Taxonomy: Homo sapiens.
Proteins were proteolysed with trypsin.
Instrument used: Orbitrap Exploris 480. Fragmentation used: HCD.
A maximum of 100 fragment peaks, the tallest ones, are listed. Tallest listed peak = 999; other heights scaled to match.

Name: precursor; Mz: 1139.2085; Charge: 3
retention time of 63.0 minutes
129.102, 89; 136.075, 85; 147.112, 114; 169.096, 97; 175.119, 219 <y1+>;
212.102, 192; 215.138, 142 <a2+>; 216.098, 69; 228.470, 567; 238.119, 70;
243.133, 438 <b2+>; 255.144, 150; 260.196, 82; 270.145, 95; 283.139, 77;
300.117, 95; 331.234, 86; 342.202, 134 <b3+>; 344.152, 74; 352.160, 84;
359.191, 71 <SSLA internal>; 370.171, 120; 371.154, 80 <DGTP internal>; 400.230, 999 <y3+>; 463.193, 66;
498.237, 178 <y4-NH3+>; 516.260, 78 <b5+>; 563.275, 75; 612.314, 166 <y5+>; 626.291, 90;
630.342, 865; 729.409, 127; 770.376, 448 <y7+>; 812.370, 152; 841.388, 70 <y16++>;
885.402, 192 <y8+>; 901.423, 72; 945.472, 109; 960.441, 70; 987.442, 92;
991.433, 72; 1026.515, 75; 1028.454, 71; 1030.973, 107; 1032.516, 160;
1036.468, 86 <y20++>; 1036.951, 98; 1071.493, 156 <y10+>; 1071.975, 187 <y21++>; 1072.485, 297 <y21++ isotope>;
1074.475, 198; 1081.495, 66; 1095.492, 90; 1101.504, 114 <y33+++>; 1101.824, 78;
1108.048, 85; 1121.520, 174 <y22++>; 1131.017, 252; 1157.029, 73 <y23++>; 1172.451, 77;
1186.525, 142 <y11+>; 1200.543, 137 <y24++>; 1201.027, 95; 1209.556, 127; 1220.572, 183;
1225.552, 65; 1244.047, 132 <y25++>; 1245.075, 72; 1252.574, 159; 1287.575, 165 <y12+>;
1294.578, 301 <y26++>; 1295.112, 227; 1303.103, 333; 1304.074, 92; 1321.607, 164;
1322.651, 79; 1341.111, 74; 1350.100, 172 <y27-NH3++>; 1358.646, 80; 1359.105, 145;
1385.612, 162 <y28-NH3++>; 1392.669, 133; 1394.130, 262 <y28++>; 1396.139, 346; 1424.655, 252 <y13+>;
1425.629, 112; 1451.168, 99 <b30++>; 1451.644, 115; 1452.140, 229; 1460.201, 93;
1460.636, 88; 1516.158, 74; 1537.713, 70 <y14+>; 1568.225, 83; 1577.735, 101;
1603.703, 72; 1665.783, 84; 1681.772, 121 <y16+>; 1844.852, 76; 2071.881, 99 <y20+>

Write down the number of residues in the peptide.
Residues: 34.

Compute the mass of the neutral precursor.
(m/z − 1.00728) × 3 = 3414.604 Da.

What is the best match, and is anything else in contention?
LEVSSLAQTSSAVASSTDGSIHTDSVDGTPDPQR, probability 99%
Further peaks fit a co-eluting peptide: GGPASQQWTSGVLSSGDHSGQATGMSSEVPSDALK [z=3] - 147.112 (y1+) | 212.102 (b3+) | 260.196 (y2+) | 283.139 (b4+) | 331.234 (y3+) | 370.171 (b5+) | 626.291 (b7+) | 630.342 (y6+) | 729.409 (y7+) | 812.370 (b8+) | 1032.516 (y10+) | 1220.572 (y12+) | 1392.669 (y14+) | 1577.735 (y16+)